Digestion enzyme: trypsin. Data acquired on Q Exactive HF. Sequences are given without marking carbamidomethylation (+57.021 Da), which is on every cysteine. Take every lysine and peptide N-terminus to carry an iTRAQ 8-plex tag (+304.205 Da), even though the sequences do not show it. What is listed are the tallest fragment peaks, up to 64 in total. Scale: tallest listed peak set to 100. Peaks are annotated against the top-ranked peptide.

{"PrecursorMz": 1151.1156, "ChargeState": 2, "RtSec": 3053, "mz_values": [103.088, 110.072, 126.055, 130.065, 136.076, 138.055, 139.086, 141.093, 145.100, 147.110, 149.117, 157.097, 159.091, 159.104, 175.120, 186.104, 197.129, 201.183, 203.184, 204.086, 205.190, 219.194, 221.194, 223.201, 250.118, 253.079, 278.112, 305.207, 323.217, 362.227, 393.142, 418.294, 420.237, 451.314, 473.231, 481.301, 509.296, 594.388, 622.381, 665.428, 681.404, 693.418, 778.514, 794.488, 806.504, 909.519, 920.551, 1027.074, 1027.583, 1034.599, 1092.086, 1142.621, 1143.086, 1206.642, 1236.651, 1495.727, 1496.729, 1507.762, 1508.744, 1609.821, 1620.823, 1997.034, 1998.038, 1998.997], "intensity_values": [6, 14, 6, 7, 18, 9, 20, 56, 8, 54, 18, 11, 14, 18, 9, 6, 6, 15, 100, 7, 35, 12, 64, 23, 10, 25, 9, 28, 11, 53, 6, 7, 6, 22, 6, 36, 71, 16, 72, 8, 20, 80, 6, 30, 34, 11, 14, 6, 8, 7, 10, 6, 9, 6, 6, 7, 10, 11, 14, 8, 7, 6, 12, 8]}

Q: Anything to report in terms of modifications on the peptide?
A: No modifications to list.

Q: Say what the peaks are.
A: imm(W) 159.091 | b1 362.227 | a2 481.301 | b2 509.296 | a3 594.388 | b3 622.381 | a4 665.428 | y3 681.404 | b4 693.418 | a5 778.514 | y4 794.488 | b5 806.504 | y5 909.519 | b6 920.551 | b13^2 1027.074 | b13^2 13C 1027.583 | b7 1034.599 | precursor-NH3^2 1142.621 | b9 1206.642 | y10 1495.727 | y10 13C 1496.729 | b11 1507.762 | b12 1620.823

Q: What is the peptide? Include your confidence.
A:
1. GFLAINNDGWDLKET (near certain)

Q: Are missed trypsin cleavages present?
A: Cleavage did not occur after K13; the total is 1.

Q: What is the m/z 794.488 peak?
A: m/z 794.488 is assigned as y4, that is, the last 4 residues (LKET), charge 1+.

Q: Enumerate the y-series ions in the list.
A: y3, y4, y5 and y10.